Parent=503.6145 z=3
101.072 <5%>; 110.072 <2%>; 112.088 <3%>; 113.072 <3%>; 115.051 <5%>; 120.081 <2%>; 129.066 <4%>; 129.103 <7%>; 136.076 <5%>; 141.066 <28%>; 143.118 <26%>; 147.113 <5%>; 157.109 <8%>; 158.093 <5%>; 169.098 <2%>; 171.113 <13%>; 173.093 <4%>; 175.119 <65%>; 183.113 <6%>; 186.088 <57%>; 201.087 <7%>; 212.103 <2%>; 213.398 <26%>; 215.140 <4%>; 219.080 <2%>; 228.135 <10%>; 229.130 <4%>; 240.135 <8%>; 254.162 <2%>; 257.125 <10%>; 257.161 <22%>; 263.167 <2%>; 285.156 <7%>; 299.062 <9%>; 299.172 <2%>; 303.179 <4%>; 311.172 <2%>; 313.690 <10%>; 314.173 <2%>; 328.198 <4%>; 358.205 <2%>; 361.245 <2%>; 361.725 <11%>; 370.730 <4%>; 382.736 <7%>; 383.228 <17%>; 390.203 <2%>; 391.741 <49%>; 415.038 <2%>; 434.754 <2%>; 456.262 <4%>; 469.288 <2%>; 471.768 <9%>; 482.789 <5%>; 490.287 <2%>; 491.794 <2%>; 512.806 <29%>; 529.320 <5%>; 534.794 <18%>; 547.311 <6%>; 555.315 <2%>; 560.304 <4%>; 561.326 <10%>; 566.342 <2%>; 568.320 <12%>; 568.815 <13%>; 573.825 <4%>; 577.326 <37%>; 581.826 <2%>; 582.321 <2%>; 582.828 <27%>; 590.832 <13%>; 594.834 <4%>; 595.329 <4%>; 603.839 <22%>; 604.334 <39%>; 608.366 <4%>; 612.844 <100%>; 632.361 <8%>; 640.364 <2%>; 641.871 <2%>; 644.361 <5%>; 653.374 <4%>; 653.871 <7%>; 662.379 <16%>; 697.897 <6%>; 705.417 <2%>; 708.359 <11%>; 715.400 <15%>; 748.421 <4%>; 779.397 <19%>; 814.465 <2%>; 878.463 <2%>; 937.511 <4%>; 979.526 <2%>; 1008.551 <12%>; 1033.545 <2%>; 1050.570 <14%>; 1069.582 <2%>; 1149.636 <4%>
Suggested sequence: GGAVAELEPRPTRR, very high, 99%
Modifications: none | Error: -0.2 ppm | Bonds covered: 9 of 13 | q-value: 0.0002 | From protein: Sterol regulatory element-binding protein 1 (SREBF1, P36956) | Residues: 1071-1084 | Taxon: Homo sapiens | Order taken from the database: P9-R10, P11-R13
What each peak is: 612.844 = y10++ | 175.119 = y1 | 186.088 = b3 | 391.741 = y6++ | 604.334 = y10-NH3++ | 577.326 = y9++ | 512.806 = y8++ | 143.118 = internal AV-CO | 257.161 = a4 | 603.839 = y10-H2O++ | 383.228 = y6-NH3++ | 662.379 = y11++ | 568.815 = y9-NH3++ | 171.113 = internal AV | 568.320 = y9-H2O++ | 228.135 = internal GAV | 157.109 = y1-H2O | 201.087 = internal AE | 382.736 = y6-H2O++ | 653.871 = y11-NH3++ | 285.156 = b4 | 697.897 = y12++ | 529.320 = y4 | 158.093 = a3 | 115.051 = b2 | 101.072 = internal GA-CO | 129.066 = internal GA | 608.366 = internal PRPTR | 456.262 = y7++ | 173.093 = internal AE-CO | 653.374 = y11-H2O++ | 112.088 = imm R-NH3 | 254.162 = internal PR | 299.172 = internal GAVA | 314.173 = internal AEL

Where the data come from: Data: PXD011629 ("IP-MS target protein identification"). Proteins were proteolysed with trypsin. Fragmentation method: HCD.